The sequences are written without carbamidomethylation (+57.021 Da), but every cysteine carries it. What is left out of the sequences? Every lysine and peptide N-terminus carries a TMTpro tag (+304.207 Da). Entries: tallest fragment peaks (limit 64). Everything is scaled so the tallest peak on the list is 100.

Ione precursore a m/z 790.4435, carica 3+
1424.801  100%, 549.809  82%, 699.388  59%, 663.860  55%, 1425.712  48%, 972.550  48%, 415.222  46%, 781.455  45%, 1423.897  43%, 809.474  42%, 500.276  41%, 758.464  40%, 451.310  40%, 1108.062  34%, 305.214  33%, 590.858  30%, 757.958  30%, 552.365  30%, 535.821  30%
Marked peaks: 451.31 y1, 552.37 y2, 972.55 y6, 415.22 b4 2+, 500.28 b6 2+, 549.81 b7 2+, 663.86 b9 2+, 699.39 b10 2+
Candidates, best first:
* Q[Ammonia-loss]LYHLGVVEAYSGLTK, probability 0.35
* none of these, probability 0.65
Neutral mass: 2368.309 Da

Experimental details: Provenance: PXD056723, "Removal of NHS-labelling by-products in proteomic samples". Species listed for the study: Homo sapiens and Bos taurus. Experimental condition: strain: Expi293; material: cell line tryptic peptides; treatment: Tris quench. Protein digestion was performed with trypsin. Instrument: Orbitrap Ascend, HCD.